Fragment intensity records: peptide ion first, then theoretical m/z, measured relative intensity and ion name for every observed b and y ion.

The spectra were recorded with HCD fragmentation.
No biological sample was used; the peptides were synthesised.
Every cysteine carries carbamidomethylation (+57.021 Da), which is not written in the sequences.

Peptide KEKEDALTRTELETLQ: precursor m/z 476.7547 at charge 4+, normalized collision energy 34
147.0764 100 y1
258.1448 4 b2
260.1605 5 y2
315.6583 2 b5 2+
351.1768 2 b6 2+
386.2398 3 b3
407.7189 2 b7 2+
434.5614 10 b11 3+
472.2561 4 b12 3+
515.2824 8 b4
536.2933 2 b9 2+
548.9528 3 b14 3+
586.8171 2 b10 2+
630.3093 5 b5
637.8512 2 y11 2+
651.3384 35 b11 2+
701.3464 3 b6
707.8804 38 b12 2+
772.4017 57 b13 2+
814.4305 28 b7
822.9256 24 b14 2+
823.9334 7 y14 2+
915.4782 1 b8

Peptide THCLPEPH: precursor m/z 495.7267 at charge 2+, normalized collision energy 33
156.0768 42 y1
239.1139 64 b2
240.1161 5 y4 2+
253.1295 100 y2
399.1445 34 b3
445.2029 12 y7 2+
479.2249 31 y4
512.2286 21 b4
592.3090 11 y5
609.2814 3 b5
738.3239 14 b6
752.3396 26 y6

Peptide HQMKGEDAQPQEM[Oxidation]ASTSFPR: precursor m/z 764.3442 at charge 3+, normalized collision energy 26
266.1248 6 b2
272.1717 6 y2
397.1653 2 b3
413.6793 2 b7 2+
419.2401 2 y3
506.2722 4 y4
513.2271 19 b9 2+
561.7535 4 b10 2+
607.3198 4 y5
625.7828 12 b11 2+
633.7928 100 y11 2+
690.3041 8 b12 2+
694.3519 10 y6
765.3890 10 y7
799.3403 6 b14 2+
826.3512 4 b7
897.3883 4 b8
912.4244 8 y8
1010.4304 2 b18 2+
1013.4539 4 y18 2+
1025.4469 46 b9
1041.4669 10 y9
1169.5255 2 y10
1266.5784 19 y11

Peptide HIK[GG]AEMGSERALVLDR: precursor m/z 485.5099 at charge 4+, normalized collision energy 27
175.1190 8 y1
247.1477 2 b3 2+
251.1503 5 b2
282.6663 5 b4 2+
290.1459 1 y2
347.1876 7 b5 2+
403.2299 8 y3
412.7078 4 b6 2+
416.2239 3 y11 3+
421.7640 1 y7 2+
479.9138 1 b12 3+
493.2881 1 b3
502.2984 4 y4
529.8013 12 y9 2+
558.3120 100 y10 2+
563.6298 3 y14 3+
601.3245 2 y15 3+
623.8323 62 y11 2+
662.8250 2 b11 2+
688.3536 12 y12 2+
693.3679 8 b5
719.3670 3 b12 2+
723.8721 3 y13 2+

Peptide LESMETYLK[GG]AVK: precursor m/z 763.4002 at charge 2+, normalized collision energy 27
147.1128 27 y1
243.1339 52 b2
246.1812 7 y2
317.2183 21 y3
330.1660 37 b3
533.3006 5 y8 2+
559.3562 20 y4
598.8208 5 y9 2+
642.3369 42 y10 2+
672.4403 27 y5
706.8582 23 y11 2+
835.5036 38 y6
936.5513 70 y7
967.4441 6 b8
1065.5939 68 y8
1196.6344 27 y9
1209.5820 5 b9
1283.6664 100 y10
1379.6875 9 b11
1412.7090 5 y11

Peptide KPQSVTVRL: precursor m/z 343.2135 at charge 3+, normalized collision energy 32
132.1019 6 y1
177.6104 2 b3 2+
226.1550 28 b2
244.6632 1 y4 2+
288.2030 15 y2
354.2136 15 b3
387.2714 35 y3
441.2456 39 b4
488.3191 100 y4
540.3140 6 b5
587.3875 4 y5
674.4196 1 y6

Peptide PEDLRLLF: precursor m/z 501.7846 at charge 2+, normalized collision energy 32
166.0863 35 y1
227.1026 23 b2
279.1703 6 y2
306.1610 23 b5 2+
342.1296 10 b3
362.7030 19 b6 2+
419.2451 6 b7 2+
548.3555 9 y4
611.3148 11 b5
661.4396 73 y5
724.3988 17 b6
776.4665 94 y6
837.4828 11 b7
905.5091 100 y7

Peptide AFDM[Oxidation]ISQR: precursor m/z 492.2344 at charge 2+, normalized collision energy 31
175.1190 20 y1
219.1128 30 b2
303.1775 11 y2
325.6682 4 y5 2+
334.1397 27 b3
383.1816 4 y6 2+
390.2096 77 y3
456.7158 12 y7 2+
481.1751 10 b4
503.2936 60 y4
650.3290 35 y5
765.3560 100 y6
912.4244 4 y7

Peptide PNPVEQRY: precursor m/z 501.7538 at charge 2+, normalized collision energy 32
182.0812 5 y1
212.1030 40 b2
338.1823 3 y2
396.2060 21 y6 2+
453.2274 2 y7 2+
466.2408 15 y3
595.2834 21 y4
694.3519 13 y5
791.4046 100 y6
905.4476 13 y7